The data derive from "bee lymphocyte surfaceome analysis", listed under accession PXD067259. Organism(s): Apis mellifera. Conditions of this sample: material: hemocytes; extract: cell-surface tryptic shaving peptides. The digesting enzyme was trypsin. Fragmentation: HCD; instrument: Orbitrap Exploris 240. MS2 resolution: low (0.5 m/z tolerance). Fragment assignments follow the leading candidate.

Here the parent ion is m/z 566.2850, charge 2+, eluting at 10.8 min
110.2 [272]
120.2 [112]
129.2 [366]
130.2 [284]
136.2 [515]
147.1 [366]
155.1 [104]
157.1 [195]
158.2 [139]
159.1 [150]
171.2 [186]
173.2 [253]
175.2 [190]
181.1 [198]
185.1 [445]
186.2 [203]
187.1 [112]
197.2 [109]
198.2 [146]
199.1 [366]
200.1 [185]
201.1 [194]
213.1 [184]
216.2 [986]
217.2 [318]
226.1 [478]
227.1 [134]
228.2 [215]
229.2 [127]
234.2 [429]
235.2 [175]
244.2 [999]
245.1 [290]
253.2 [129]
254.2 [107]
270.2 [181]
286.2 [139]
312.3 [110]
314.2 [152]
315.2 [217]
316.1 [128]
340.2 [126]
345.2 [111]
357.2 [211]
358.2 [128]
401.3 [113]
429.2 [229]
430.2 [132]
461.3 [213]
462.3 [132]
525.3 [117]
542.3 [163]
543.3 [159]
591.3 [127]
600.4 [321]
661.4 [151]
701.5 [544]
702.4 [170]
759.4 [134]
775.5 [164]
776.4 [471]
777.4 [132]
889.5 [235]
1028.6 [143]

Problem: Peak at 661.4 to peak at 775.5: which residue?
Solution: A gap of 114.1 fits asparagine (N), residue mass 114.0.

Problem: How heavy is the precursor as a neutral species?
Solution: Using (m/z − 1.00728) × 2, the mass is 1130.555 Da.

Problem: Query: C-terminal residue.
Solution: K = lysine.

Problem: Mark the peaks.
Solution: 129.2 -> y1-H2O | 147.1 -> y1 | 216.2 -> a2 | 226.1 -> b2-H2O | 234.2 -> y2 | 244.2 -> b2 | 340.2 -> b3-NH3 | 357.2 -> b3 | 461.3 -> y4 | 525.3 -> b5-NH3 | 542.3 -> b5 | 661.4 -> y6 | 775.5 -> y7

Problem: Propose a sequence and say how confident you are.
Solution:
  NEINAENISK [0.99]

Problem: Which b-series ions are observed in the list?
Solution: b2, b3 and b5.

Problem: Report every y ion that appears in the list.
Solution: y1, y2, y4, y6 and y7.

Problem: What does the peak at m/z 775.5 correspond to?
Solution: Peak m/z 775.5 -> y7: the last 7 residues (NAENISK), charge 1+.

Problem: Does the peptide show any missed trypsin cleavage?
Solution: Zero.